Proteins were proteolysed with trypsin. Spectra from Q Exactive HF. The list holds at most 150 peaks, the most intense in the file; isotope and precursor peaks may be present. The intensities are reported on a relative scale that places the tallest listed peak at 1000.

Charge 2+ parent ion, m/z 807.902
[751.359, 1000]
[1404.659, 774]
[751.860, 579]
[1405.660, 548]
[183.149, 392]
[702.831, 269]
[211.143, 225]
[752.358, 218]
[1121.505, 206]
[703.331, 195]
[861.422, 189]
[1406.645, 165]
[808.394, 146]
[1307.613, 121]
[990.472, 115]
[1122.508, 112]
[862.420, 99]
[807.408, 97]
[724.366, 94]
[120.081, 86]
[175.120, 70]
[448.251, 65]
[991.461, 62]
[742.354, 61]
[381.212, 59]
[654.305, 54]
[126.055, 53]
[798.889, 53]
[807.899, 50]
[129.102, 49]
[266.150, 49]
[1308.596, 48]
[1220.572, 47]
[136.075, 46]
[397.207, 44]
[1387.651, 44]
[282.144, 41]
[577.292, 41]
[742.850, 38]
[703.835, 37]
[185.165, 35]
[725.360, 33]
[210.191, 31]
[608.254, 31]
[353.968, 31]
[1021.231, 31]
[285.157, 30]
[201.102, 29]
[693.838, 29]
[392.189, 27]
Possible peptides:
  LPPSVMEHFETATR	firm, 99%
Modified residues: none
Chemical formula: C71H111N19O22S
Theoretical neutral mass: 1613.7872 Da
Explained intensity: 84%
Observed mass: 1613.789 Da
Cleavage: one end was not made by the enzyme
Residues the ladder does not order: T11-T13
Matched peaks:
120.081	imm(F)
175.120	y1
183.149	a2
211.143	b2
282.144	internal PPS
381.212	internal PPSV
448.251	y4
577.292	y5
654.305	y11++
702.831	y12++
703.331	y12++ M+1
703.835	y12++ M+2
724.366	y6
742.354	y13-H2O++
742.850	y13-H2O++ M+1
751.359	y13++
751.860	y13++ M+1
752.358	y13++ M+2
798.889	prec-H2O++
807.899	prec++
861.422	y7
862.420	y7 M+1
990.472	y8
1121.505	y9
1122.508	y9 M+1
1220.572	y10
1307.613	y11
1404.659	y12
1405.660	y12 M+1